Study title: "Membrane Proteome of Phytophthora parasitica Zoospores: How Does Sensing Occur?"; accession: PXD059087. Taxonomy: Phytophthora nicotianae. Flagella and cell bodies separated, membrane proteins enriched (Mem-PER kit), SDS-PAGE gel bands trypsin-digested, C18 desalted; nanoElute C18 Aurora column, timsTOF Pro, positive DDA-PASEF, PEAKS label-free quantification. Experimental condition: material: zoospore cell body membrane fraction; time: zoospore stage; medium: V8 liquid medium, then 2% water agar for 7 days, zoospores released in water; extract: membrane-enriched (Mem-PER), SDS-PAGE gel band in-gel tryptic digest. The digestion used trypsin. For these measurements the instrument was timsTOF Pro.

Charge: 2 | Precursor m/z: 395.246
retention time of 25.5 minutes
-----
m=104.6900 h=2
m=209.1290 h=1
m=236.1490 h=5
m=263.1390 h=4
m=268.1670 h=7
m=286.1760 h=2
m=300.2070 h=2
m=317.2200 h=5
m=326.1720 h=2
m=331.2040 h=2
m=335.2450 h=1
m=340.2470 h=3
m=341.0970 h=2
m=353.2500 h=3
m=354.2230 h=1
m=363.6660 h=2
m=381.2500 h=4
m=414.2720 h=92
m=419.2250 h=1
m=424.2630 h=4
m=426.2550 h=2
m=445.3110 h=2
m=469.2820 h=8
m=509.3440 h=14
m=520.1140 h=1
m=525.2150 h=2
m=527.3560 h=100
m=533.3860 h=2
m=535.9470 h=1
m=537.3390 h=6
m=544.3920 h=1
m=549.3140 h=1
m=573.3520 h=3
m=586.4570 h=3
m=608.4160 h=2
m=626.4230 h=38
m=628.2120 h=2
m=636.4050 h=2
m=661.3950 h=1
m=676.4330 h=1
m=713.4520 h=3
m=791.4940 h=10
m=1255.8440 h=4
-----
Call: YVIPGLK - probable, 95%
Mods: none; Theoretical neutral mass: 788.4796 Da; Intensity explained: 70%
Identified fragments: 263.14 = b2; 268.17 = int. IPG; 317.22 = y3; 381.25 = int. IPGL; 414.27 = y4; 527.36 = y5; 626.42 = y6